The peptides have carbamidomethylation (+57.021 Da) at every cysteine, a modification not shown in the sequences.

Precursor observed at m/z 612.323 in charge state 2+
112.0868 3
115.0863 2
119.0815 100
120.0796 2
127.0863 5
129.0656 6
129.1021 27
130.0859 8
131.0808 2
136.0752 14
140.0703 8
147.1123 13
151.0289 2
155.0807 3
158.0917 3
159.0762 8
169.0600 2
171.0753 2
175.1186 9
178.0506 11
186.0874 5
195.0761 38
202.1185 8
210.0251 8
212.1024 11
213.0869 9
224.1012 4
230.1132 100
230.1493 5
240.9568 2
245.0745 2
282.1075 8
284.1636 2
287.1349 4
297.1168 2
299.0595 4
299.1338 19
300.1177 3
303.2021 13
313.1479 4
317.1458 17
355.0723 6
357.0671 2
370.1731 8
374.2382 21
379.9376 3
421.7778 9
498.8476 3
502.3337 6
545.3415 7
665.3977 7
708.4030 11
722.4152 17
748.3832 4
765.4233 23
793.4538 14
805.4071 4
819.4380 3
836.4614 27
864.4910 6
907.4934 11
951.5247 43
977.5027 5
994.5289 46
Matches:
* TQSAAGYK[Carbamyl]AGVK - 0.90
Modifications: carbamylation on K8
Formula: C52H86N16O18
Calculated mass: 1222.6306 Da
Explained intensity: 54%
Backbone bonds with an ion: 9 of 11
Source protein: Ribulose bisphosphate carboxylase large chain (cbbL, Q31NB3)
Order taken from the database: T1-Q2, G10-V11
Fragment annotation: {"internal AG": 129.0656, "y1-H2O": 129.1021, "y1-NH3": 130.0859, "internal SA-CO": 131.0808, "imm. Y": 136.0752, "y1": 147.1123, "internal SA": 159.0762, "a2": 202.1185, "b2-H2O": 212.1024, "b2-NH3": 213.0869, "b2": 230.1132, "internal QSA": 287.1349, "b3-H2O": 299.1338, "b3-NH3": 300.1177, "y3": 303.2021, "b3": 317.1458, "b4-H2O": 370.1731, "y4": 374.2382, "y5": 545.3415, "y6": 708.4030, "y7": 765.4233, "y8-NH3": 819.4380, "y8": 836.4614, "y9": 907.4934, "y10-NH3": 977.5027, "y10": 994.5289}

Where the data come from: The biological source of the sample is Synechococcus elongatus PCC 7942 = FACHB-805. Sample conditions: strain: PCC 7942; material: cells; genotype: sucrose export strain (CscB-SPS); extract: streptavidin-enriched biotinylated proteins; comparison: ManS-APEX2 bait versus parent strain without fusion. Enzyme used for proteolysis: trypsin. Measured on Q Exactive. These are deconvoluted peaks, so an ion of higher charge, the precursor included, can appear at its 1+ m/z.